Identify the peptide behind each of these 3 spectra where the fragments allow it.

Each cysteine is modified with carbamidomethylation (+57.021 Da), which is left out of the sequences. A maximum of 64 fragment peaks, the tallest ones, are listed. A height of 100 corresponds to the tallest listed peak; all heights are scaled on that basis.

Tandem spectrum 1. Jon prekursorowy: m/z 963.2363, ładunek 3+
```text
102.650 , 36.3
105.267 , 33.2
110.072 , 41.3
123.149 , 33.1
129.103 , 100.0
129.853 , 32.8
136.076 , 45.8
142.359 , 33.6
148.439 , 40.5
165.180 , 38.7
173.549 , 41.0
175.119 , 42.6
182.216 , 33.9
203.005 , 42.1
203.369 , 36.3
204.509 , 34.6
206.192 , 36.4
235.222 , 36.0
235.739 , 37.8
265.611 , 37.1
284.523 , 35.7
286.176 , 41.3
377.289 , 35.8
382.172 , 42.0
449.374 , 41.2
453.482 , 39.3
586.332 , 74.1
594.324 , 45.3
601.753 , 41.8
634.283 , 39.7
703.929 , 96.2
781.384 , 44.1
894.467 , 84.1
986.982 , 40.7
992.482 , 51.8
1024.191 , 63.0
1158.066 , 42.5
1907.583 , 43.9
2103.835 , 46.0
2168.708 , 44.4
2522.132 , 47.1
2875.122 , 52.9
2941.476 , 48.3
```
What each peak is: no assignments
Putative IDs: no reliable match
Neutral mass: 2886.687 Da

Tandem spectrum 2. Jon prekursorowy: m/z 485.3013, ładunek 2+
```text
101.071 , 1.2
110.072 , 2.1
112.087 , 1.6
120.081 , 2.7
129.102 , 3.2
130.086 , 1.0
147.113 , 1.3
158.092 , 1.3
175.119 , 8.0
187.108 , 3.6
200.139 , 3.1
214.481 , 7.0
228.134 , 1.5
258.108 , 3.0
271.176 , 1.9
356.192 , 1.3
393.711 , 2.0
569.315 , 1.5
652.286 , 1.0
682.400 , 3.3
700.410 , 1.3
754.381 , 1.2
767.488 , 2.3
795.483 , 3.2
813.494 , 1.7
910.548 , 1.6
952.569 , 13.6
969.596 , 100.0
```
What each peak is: no assignments
Putative IDs: no peptide assigned
Neutral mass: 968.588 Da

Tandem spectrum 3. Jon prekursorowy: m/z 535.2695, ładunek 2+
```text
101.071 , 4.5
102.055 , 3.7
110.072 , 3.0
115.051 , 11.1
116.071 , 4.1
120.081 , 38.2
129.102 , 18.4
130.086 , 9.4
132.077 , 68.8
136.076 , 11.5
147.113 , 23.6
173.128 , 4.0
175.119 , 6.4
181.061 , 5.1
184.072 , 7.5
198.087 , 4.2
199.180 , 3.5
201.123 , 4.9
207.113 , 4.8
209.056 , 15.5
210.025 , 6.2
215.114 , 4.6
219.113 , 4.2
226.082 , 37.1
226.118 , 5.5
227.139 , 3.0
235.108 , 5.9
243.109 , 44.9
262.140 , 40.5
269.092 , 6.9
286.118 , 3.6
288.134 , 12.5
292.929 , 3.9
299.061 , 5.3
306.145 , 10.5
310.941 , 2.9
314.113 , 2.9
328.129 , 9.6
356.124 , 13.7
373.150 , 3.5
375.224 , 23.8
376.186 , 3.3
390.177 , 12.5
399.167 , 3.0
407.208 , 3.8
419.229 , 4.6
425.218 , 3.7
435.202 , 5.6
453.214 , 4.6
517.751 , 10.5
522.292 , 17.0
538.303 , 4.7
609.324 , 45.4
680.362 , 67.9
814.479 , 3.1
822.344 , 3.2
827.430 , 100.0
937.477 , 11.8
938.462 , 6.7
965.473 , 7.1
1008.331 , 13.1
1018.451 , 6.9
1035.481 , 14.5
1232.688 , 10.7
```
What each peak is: no assignments
Putative IDs: no confident match
Neutral mass: 1068.524 Da

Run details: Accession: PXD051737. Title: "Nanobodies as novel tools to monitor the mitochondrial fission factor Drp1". In terms of species, the sample is from Homo sapiens. Digestion protease: trypsin. Which instrument? Q Exactive HF. Note that fragments of known charge are reported as if singly charged.